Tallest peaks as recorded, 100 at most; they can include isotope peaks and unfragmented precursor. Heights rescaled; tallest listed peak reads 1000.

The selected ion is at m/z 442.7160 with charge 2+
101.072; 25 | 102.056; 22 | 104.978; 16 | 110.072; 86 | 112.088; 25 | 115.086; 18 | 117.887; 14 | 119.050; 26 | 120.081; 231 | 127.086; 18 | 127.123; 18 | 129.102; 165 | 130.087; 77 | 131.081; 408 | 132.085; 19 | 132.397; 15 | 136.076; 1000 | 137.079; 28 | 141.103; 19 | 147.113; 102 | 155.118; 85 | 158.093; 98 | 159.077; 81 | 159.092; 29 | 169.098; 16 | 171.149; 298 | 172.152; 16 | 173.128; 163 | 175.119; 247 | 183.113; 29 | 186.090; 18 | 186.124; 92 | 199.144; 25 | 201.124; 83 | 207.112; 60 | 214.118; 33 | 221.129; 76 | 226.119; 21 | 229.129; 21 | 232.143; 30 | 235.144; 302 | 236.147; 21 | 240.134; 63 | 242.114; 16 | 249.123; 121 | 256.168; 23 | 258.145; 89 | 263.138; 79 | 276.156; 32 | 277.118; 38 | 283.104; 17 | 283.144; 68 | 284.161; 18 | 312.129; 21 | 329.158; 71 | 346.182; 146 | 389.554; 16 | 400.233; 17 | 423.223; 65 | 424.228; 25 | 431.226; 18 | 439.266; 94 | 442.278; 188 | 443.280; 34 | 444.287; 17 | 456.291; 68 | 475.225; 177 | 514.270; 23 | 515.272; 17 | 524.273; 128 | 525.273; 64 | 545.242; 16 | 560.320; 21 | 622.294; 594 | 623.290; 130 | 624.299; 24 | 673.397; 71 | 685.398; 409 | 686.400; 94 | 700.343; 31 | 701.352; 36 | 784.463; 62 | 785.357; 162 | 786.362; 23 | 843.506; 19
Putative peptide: VYFENGR, probability 99%
Precursor error: -1.5 ppm | Share of listed intensity explained: 45% | Backbone bonds with an ion: 6 of 6 | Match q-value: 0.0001 | Protein match: 5-oxoprolinase (NCU04569, V5INS7) | Protein positions: 703-709 | Species: Neurospora crassa | Stretches of unproven order: none
Annotated peaks:
imm E: 102.056
imm R-NH3: 112.088
imm F: 120.081
imm Y: 136.076
imm Y isotope: 137.079
y(1)-NH3: 158.093
y(1): 175.119
y(2): 232.143
a(2): 235.144
a(2) isotope: 236.147
FE-CO internal: 249.123
b(2): 263.138
FE internal: 277.118
y(3)-NH3: 329.158
y(3): 346.182
y(4): 475.225
y(5): 622.294
y(6): 785.357
y(6) isotope: 786.362

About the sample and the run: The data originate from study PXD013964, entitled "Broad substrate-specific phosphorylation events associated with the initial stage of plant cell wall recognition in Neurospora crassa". The specimen is from Neurospora crassa. The proteins were cleaved with trypsin. The instrument in this experiment was Q Exactive.